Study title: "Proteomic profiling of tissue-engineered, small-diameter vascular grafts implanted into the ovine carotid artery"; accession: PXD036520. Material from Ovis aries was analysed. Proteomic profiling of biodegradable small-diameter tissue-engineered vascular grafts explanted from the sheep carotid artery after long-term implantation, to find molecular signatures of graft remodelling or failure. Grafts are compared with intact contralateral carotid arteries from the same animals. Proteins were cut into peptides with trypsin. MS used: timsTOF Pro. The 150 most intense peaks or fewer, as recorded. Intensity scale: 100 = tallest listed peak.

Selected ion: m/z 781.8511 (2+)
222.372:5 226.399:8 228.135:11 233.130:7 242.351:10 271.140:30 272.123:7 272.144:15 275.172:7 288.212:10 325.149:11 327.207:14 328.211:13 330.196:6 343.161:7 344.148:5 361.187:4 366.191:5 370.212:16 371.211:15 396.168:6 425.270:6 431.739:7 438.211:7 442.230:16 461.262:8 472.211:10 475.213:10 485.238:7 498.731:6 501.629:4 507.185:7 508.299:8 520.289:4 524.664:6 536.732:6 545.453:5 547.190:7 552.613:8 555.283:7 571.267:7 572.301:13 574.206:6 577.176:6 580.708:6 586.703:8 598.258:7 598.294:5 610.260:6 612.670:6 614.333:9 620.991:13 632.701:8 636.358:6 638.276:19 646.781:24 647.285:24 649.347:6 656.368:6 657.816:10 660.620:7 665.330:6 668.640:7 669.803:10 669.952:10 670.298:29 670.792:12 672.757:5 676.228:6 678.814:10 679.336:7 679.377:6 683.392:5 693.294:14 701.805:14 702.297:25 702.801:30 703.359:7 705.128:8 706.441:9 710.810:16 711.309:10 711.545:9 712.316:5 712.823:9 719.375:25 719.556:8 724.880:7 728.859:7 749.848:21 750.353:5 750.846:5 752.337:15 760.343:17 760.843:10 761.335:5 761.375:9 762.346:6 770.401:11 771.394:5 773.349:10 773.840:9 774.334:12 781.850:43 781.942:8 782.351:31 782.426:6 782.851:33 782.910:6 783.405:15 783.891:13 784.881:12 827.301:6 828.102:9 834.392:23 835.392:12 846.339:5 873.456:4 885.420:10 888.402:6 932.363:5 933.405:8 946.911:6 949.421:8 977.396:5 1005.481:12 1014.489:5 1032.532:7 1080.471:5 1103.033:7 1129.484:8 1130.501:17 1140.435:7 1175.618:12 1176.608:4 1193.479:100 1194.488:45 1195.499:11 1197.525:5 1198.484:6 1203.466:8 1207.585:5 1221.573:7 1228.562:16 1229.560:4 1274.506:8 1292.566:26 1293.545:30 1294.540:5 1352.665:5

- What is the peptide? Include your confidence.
  [+43.0058]-VQVDEDDFM[+15.9949]HIR
Confidence: 90%

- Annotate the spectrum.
  y9+ = 1193.48 | y9+ M+1 = 1194.49 | prec++ = 781.85 | prec++ M+2 = 782.85 | prec++ M+1 = 782.35 | b2+ = 271.14 | y11-NH3++ M+1 = 702.80 | y10+ = 1292.57 | y11-NH3++ = 702.30 | y5+ = 719.38 | y10++ M+1 = 647.29 | y10++ = 646.78 | y6+ = 834.39 | prec-CH4SO++ = 749.85 | y10-NH3++ = 638.28 | b3+ = 370.21 | y11++ = 710.81 | y10-CH4SO+ = 1228.56 | y11-H2O++ = 701.81 | y4+ = 572.30 | y6+ M+1 = 835.39 | y9+ M+2 = 1195.50 | y6-CH4SO+ = 770.40 | y7++ = 475.21 | y11-CH4SO++ = 678.81 | y11++ M+1 = 711.31 | y7-CH4SO+ = 885.42 | prec-NH3++ = 773.35 | y7+ = 949.42 | y4-CH4SO+ = 508.30 | b4+ = 485.24 | int(QVD) = 343.16 | y3+ = 425.27 | b7-NH3+ = 827.30 | prec-CH4SO++ M+1 = 750.35 | int(VDE) = 344.15 | y10-CH4SO+ M+1 = 1229.56